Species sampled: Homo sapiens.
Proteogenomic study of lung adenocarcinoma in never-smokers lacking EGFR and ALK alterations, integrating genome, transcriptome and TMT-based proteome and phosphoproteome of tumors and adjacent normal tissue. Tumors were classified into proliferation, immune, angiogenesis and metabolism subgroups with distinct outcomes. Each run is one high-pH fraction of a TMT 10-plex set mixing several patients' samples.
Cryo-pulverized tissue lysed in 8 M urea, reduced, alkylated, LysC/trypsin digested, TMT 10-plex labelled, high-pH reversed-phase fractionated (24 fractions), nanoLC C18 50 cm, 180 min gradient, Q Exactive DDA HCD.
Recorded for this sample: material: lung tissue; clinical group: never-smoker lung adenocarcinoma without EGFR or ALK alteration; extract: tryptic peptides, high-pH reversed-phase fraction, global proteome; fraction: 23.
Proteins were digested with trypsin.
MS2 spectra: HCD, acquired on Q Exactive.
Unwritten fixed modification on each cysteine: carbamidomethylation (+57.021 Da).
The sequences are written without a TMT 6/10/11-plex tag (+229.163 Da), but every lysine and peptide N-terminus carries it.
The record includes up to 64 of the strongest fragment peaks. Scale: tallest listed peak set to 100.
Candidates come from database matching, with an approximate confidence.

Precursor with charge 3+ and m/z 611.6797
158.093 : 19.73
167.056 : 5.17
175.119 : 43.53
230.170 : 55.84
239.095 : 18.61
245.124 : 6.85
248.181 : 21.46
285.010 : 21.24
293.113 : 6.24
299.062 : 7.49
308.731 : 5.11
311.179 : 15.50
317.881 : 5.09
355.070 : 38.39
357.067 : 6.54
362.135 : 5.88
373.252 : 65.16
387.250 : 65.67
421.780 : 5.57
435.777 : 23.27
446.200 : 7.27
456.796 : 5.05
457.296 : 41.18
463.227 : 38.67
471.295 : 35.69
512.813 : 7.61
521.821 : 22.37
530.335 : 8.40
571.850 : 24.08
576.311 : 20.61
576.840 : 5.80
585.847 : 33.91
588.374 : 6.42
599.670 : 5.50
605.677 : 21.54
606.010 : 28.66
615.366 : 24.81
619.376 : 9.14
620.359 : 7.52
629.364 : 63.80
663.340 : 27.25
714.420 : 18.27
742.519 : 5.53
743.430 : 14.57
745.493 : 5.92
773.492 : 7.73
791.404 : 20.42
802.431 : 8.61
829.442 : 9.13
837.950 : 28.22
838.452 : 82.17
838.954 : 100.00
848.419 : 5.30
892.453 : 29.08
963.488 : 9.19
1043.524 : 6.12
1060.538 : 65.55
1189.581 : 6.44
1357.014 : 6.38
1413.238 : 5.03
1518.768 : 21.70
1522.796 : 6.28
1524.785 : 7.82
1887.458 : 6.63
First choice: GKEPATQSLGGSSR
Est. probability: 99%
Modifications: only the fixed ones
Formula: C71[13C]8H135N21[15N]2O26
Error: +0.8 ppm
Share of listed intensity explained: 51%
Cleavages seen: 10 of 13
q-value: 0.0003
Source protein: Microtubule-associated serine/threonine-protein kinase 4 (MAST4, O15021)
Neutral mass: 1832.017 Da
What each peak is: {"175.119": "y1", "463.227": "y5", "576.311": "y6", "663.340": "y7", "791.404": "y8", "892.453": "y9", "963.488": "y10", "1060.538": "y11", "1189.581": "y12", "773.492": "b3", "387.250": "b3++", "435.777": "b4++", "471.295": "b5++", "521.821": "b6++", "585.847": "b7++", "629.364": "b8++", "714.420": "b10++", "158.093": "y1-NH3", "245.124": "y2-NH3", "446.200": "y5-NH3", "512.813": "b6-H2O++", "576.840": "b7-H2O++", "620.359": "b8-H2O++", "745.493": "a3", "605.677": "precursor-H2O+++", "606.010": "precursor-NH3+++", "230.170": "intact tag"}